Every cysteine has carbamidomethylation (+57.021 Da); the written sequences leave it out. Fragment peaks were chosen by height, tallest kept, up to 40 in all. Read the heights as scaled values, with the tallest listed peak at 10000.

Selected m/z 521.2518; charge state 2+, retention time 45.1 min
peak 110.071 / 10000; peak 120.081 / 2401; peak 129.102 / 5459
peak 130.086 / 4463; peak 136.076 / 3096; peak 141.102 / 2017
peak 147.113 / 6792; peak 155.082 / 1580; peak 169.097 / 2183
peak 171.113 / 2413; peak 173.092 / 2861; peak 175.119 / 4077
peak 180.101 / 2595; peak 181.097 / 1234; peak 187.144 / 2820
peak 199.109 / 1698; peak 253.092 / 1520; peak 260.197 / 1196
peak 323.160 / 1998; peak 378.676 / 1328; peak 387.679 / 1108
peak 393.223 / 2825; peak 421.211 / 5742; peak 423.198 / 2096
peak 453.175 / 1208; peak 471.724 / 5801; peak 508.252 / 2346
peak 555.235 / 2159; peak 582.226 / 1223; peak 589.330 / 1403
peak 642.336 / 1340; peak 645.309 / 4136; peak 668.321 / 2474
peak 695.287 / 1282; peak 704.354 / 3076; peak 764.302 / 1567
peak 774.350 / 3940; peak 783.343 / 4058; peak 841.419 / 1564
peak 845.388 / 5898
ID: AEHDNQSIK
Assignment confidence: 99%
Modifications: none | Error: +0.3 ppm | Backbone bonds with an ion: 5 of 8 | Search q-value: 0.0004 | From protein: Electron transfer flavoprotein subunit alpha (etfA, Q1LQF2) | Precursor neutral mass: 1040.489 Da | Termini: one end was not made by the enzyme
What each peak is:
147.113: y1
260.197: y2
589.330: y5
704.354: y6
841.419: y7
421.211: y7^2
453.175: b4
129.102: y1-18
130.086: y1-17
764.302: b7-18
173.092: a2
110.071: immonium H

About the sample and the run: Material from Cupriavidus metallidurans CH34 was analysed. Conditions of this sample: medium: Tris-buffered mineral salt medium with sodium gluconate. The sample was digested using trypsin. The peptide ions were fragmented by HCD; the mass spectrometer was Orbitrap Exploris 480.